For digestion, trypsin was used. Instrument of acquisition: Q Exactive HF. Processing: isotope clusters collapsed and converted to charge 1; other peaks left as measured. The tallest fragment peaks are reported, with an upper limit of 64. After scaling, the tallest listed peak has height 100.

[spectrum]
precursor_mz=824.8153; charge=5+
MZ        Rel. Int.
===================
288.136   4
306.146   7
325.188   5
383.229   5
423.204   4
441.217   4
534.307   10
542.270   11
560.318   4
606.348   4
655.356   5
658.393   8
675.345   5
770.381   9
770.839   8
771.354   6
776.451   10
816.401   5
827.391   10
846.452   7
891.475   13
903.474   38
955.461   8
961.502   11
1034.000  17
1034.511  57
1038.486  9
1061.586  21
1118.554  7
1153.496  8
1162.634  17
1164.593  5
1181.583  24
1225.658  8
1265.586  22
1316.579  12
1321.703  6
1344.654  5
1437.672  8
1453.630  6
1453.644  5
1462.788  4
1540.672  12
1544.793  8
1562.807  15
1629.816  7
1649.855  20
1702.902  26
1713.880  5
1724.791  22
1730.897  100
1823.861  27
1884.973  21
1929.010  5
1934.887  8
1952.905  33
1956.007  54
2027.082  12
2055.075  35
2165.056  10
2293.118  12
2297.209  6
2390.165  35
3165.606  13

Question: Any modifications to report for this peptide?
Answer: Yes, the following: deamidation on N8.

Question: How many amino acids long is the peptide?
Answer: It has 39 residues.

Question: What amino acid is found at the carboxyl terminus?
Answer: Arginine, symbol R.

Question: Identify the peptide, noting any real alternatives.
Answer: RGAGAELN(+0.98)GQPLRPGSPAPGAVLEVAISHYDFTDDEQKR
Certainty: 0.99

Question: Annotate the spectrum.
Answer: b18+ 1730.897; b11-H2O+ 1034.511; b21+ 1956.007; y21+ 2390.165; b22+ 2055.075; y16+ 1952.905; y15+ 1823.861; a18+ 1702.902; y14+ 1724.791; b20+ 1884.973; b16+ 1562.807; y29+ 3165.606; y10+ 1316.579; y20+ 2293.118; y12+ 1540.672; a22+ 2027.082; b6+ 542.270; y18+ 2165.056; y8+ 1038.486; b8+ 770.381; y16-H2O+ 1934.887; b10+ 955.461; b16-H2O+ 1544.793; y12++ 770.839; y19++ 1118.554; b13+ 1321.703; b24+ 2297.209; y11+ 1453.630; b7+ 655.356; b18-NH3+ 1713.880; internal-PGAV 325.188; y5+ 675.345; y4+ 560.318

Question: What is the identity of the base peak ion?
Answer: The peak at m/z 1730.897 belongs to b18+, i.e. the first 18 residues (RGAGAELNGQPLRPGSPA), charge 1+.

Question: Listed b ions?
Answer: b6, b7, b8, b10, b13, b16, b18, b20, b21, b22 and b24.

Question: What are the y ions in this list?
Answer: y4, y5, y8, y10, y11, y12, y14, y15, y16, y18, y19, y20, y21 and y29.